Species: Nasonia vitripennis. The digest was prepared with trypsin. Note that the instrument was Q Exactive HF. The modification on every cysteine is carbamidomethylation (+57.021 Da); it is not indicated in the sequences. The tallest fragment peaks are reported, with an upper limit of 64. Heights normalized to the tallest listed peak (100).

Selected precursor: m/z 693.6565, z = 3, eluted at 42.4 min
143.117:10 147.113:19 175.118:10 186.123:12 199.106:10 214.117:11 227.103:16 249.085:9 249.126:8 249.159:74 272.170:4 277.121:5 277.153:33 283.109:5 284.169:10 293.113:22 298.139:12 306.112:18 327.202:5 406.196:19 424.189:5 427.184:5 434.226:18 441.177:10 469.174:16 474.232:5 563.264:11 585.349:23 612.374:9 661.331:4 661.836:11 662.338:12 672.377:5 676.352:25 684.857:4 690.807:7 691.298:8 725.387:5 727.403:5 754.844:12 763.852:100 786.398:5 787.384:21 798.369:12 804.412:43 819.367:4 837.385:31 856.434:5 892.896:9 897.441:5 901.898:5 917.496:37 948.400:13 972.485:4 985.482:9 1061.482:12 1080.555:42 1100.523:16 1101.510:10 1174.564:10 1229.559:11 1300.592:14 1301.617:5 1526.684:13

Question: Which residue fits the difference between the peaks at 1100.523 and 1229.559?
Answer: The separation is 129.036, consistent with glutamate (E) at residue mass 129.043.

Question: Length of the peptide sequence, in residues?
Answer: The peptide is 17 residues long.

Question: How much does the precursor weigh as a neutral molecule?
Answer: With 1.00728 as the proton mass, (m/z − 1.00728) × 3 = 2077.948 Da.

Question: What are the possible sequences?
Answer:
* IYEFPEAEDEEDSKLHK 99%

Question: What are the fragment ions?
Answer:
147.11,y1+
199.11,int PE-CO
227.10,int PE
249.16,a2+
277.15,b2+
284.17,y2+
293.11,int YE
298.14,int PEA
406.20,b3+
612.37,y5+
727.40,y6+
754.84,y13-H2O++
763.85,y13++
837.39,y14++
856.43,y7+
892.90,y15-H2O++
901.90,y15++
985.48,y8+
1100.52,y9+
1229.56,y10+
1300.59,y11+
1526.68,y13+
Probable second peptide in the scan: ASM(ox)YIQLESAEK/2 at m/z 693.33, with b3+ 306.11, b4+ 469.17, y5+ 563.26, y6+ 676.35, y9+ 1080.56